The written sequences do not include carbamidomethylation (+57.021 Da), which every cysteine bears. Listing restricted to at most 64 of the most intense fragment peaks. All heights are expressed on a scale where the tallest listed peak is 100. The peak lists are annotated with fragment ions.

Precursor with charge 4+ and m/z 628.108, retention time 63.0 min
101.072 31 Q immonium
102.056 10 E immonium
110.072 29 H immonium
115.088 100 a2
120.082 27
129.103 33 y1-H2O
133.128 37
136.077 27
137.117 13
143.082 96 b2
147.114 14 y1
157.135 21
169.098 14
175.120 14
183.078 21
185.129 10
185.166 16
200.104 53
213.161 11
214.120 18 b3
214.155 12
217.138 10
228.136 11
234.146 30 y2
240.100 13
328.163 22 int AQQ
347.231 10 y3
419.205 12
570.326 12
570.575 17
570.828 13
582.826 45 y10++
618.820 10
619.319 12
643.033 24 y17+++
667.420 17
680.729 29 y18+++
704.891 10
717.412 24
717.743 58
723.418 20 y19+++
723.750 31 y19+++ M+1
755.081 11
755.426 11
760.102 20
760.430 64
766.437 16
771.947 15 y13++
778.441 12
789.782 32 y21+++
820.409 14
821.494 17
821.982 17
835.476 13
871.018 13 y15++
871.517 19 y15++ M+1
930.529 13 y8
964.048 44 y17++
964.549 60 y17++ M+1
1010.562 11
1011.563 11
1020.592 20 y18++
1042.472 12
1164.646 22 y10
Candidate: AAAQQLGEVVKLHPHELNNLLSK
Match confidence: confident, 99%
Modified residues: none
Chemical formula: C111H185N33O33
Theoretical neutral mass: 2508.3813 Da
Intensity explained: 52%
Cleavages seen: 12 of 22
Source protein: TATA-binding protein-associated factor 172 (BTAF1, O14981)
Protein's organism: Homo sapiens
Measured neutral mass: 2508.403 Da

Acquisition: Biological source: Homo sapiens. Sample details: extract: whole proteome; method: triplex SILAC (light/medium/heavy), basic reversed-phase fractionation, Q Exactive; silac mix: light DMSO, medium lenalidomide 1 uM, heavy lenalidomide 10 uM; fraction: 20. The protease used was trypsin. Fragmentation was done with HCD.